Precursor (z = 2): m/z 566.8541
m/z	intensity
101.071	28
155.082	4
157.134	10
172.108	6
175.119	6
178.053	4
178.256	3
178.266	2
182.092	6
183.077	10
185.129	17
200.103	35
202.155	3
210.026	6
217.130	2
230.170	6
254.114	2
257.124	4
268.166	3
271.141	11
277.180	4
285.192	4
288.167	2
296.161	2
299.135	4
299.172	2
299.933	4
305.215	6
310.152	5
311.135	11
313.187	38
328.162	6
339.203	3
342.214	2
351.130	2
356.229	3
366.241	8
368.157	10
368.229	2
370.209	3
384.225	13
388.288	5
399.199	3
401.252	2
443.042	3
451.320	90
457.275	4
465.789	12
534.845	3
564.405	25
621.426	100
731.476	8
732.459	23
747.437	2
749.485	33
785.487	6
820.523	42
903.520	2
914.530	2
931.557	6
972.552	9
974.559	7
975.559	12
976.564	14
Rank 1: IAQAQGLK[TMTpro]
Confidence: 99%
Modifications: a TMTpro tag on K8; Elemental formula: C44[13C]7H90N12[15N]2O14; Precursor mass error: -0.0 ppm; Explained intensity: 72%; Bonds covered: 6 of 7; Residues the ladder does not order: I1-A2
Annotation: 101.071 imm(Q), 157.134 a2, 172.108 int. AQ-28, 185.129 b2, 200.103 int. AQ, 257.124 int. AQG, 271.141 int. AQA, 285.192 a3, 296.161 b3-17, 299.172 int. QGL, 305.215 intact tag, 313.187 b3, 328.162 int. QAQ, 356.229 a4, 370.209 int. AQGL, 384.225 b4, 399.199 int. AQAQ, 451.320 y1, 564.405 y2, 621.426 y3, 731.476 y4-18, 732.459 y4-17, 749.485 y4, 820.523 y5, 931.557 y6-17

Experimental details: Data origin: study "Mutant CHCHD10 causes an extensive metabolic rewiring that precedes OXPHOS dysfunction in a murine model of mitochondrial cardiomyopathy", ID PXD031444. The material is from Mus musculus. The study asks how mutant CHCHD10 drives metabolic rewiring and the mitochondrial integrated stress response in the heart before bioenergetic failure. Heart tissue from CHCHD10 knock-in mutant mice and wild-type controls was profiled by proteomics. The sample: material: heart. Protein cleavage by trypsin. Measured on Orbitrap Fusion Lumos (HCD).